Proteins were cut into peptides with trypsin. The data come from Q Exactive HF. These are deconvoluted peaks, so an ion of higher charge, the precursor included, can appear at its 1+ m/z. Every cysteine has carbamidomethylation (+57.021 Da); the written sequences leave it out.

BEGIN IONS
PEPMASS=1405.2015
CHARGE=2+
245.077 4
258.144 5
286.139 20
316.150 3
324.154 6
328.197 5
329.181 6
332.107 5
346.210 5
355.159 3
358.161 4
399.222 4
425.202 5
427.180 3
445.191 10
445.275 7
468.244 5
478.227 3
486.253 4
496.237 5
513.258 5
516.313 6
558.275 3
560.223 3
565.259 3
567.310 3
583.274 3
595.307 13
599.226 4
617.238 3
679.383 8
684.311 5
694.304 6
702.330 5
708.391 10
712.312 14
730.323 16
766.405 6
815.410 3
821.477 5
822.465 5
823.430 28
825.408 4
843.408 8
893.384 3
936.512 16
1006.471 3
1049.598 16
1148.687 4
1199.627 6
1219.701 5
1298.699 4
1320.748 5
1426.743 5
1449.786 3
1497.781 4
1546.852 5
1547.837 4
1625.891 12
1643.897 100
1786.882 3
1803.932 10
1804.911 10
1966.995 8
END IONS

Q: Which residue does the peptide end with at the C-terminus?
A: The residue is lysine (K).

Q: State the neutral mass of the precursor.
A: 2808.388 Da, from (m/z − 1.00728) × 2.

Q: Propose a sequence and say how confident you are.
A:
- DGILSDEIYCPPETAVLLGSYAVQAK	99%

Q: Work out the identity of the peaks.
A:
y(3)	346.21
y(4)	445.28
y(5)	516.31
y(6)	679.38
y(7)	766.41
y(8)	823.43
y(9)	936.51
y(10)	1049.60
y(12)	1219.70
y(13)	1320.75
y(14)	1449.79
y(15)	1546.85
y(16)	1643.90
y(17)	1803.93
y(18)	1967.00
b(3)	286.14
b(4)	399.22
b(5)	486.25
b(7)	730.32
b(8)	843.41
b(9)	1006.47
y(3)-H2O	328.20
y(3)-NH3	329.18
y(16)-H2O	1625.89
b(5)-H2O	468.24
b(6)-H2O	583.27
b(7)-H2O	712.31
a(3)	258.14
a(7)	702.33
a(8)	815.41
internal DE	245.08
internal LSD	316.15
internal PPE	324.15
internal SDE	332.11
internal DEI	358.16
internal PPET	425.20
internal LSDE	445.19
internal PPETA	496.24
internal PPETAV	595.31

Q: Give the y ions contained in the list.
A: y3, y4, y5, y6, y7, y8, y9, y10, y12, y13, y14, y15, y16, y17 and y18.

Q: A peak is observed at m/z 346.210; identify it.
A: The peak at m/z 346.210 is the ion y(3), which here means the last 3 residues (QAK), charge 1+.